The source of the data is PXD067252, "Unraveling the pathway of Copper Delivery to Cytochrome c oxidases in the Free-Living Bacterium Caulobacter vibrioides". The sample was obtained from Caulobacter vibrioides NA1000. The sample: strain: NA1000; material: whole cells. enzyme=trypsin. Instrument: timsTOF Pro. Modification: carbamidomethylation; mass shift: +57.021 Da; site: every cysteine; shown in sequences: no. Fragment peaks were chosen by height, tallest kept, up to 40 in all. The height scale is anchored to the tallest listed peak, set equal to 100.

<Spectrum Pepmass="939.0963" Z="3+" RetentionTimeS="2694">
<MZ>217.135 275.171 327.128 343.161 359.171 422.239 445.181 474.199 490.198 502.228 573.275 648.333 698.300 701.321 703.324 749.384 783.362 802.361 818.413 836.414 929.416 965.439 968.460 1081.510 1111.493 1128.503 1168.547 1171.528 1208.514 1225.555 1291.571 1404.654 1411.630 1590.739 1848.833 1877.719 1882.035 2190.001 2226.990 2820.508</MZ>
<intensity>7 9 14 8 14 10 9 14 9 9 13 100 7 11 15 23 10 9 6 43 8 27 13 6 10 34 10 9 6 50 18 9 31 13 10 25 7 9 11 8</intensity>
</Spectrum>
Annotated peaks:
- 217.135: a2
- 275.171: y2
- 343.161: int(LND)
- 359.171: b3
- 422.239: y3
- 445.181: int(WGSN)
- 474.199: b4
- 490.198: int(YYY)
- 502.228: int(PEFQ)
- 573.275: b5
- 648.333: y5
- 701.321: b6
- 749.384: y6
- 802.361: b7
- 818.413: y7-H2O
- 836.414: y7
- 965.439: b8
- 1081.510: y9
- 1111.493: b9-NH3
- 1128.503: b9
- 1168.547: y10
- 1171.528: y19²⁺
- 1208.514: y11-NH3
- 1225.555: y11
- 1291.571: b10
- 1404.654: b11
- 1411.630: y12
- 1590.739: b12
- 1848.833: b15
Proposed peptide: MLNDVQTYYYIWGSNMSTPEFQK
P(correct): 99%
Next best: nothing close
Theoretical neutral mass: 2814.2669 Da
Precursor mass error: +0.0 ppm
Matched intensity: 81%
Protein: Peptidyl-dipeptidase DCP (CCNA_03816, A0A0H3CG38)
Protein positions: 94-116
Taxon: Caulobacter vibrioides
Precursor neutral mass: 2814.267 Da
Residues whose order the peaks leave open: M1-N3, P19-E20, Q22-K23